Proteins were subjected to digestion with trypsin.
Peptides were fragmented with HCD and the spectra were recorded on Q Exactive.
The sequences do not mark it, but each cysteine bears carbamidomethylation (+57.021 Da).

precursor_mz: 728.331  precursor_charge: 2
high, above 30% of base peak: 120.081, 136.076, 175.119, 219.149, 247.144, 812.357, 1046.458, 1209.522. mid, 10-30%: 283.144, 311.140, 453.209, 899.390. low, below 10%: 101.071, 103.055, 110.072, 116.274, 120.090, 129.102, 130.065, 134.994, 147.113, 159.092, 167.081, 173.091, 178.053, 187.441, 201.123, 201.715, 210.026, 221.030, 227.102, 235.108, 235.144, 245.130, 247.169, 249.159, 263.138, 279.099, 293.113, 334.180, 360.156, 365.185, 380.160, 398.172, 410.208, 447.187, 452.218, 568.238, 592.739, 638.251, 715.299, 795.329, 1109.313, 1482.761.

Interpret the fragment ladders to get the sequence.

The precursor m/z of 728.331 at charge 2+ translates to a neutral mass of 1454.647 Da.

Series: y; read from: C-terminus; start: water plus a proton (19.018):
y1 175.119: +156.101 = R
y3 453.209: +278.090 = possibly D + Y, or F + M, or M + M(+15.99)
y4 568.238: +115.029 = D
y5 715.299: +147.061 = F
y6 812.357: +97.058 = P
y7 899.390: +87.033 = S
y8 1046.458: +147.068 = F
y9 1209.522: +163.064 = Y
Gap between the last y ion and the whole peptide (MH+): 246.13 = possibly F + V

Start at 1.007 (a proton) and follow the b series from the N-terminus:
b2 247.144: +246.137 = possibly F + V
b3 410.208: +163.064 = Y

From these steps alone: {246.137}YFSPFD{278.090}R.

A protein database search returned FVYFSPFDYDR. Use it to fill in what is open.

FV weighs 246.137, for the gap of 246.137.
YD weighs 278.090, for the gap of 278.090.
Peptide mass: 1454.651 Da (calculated).

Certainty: confident
Identified fragments: 120.081 imm. F, 136.076 imm. Y, 175.119 y1, 219.149 a2, 235.108 internal FS, 235.144 internal VY-CO, 245.130 internal PF, 247.144 b2, 263.138 internal VY, 279.099 internal DY, 283.144 internal YF-CO, 311.140 internal YF, 360.156 internal PFD, 398.172 y6-NH3++, 410.208 b3, 447.187 internal SPFD, 453.209 y3, 568.238 y4, 715.299 y5, 795.329 y6-NH3, 812.357 y6, 899.390 y7, 1046.458 y8, 1209.522 y9